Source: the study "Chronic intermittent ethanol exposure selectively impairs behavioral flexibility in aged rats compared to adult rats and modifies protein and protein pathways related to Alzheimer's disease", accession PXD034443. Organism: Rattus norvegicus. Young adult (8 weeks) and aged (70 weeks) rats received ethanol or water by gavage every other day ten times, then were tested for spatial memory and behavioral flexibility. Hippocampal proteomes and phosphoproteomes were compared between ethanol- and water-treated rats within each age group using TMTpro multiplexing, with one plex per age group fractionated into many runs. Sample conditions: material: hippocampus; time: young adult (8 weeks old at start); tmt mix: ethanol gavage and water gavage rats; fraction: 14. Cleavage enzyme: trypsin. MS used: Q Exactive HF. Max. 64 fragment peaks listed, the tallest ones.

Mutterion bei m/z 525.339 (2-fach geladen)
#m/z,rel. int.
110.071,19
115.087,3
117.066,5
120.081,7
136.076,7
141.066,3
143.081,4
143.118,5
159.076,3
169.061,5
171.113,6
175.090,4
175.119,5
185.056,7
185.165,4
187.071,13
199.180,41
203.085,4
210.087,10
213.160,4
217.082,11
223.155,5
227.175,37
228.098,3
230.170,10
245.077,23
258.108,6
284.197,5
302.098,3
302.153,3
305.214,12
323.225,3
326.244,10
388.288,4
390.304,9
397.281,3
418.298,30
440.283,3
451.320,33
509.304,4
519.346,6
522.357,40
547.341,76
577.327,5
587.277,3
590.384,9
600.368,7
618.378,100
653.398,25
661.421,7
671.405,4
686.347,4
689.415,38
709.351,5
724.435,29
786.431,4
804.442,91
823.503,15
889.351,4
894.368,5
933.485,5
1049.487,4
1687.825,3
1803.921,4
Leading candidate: IIVAMAK[TMTpro] (prob. 0.98)
Modifications: a TMTpro tag on K7
Formula: C42[13C]7H89N9[15N]2O11S
Intensity explained: 29%
Bond coverage: 5 of 6
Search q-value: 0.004
Protein: Enoyl-CoA hydratase, mitochondrial (Echs1, P14604)
Location: 235-241
Organism: Rattus norvegicus
Observed mass: 1048.663 Da
Order not shown by the fragments: none
Ions assigned:
| m/z | ion |
|---|---|
| 199.180 | a2 |
| 227.175 | b2 |
| 284.197 | IVA internal |
| 302.153 | VAM internal |
| 305.214 | whole tag |
| 326.244 | b3 |
| 397.281 | b4 |
| 451.320 | y1 |
| 522.357 | y2 |
| 653.398 | y3 |
| 724.435 | y4 |
| 823.503 | y5 |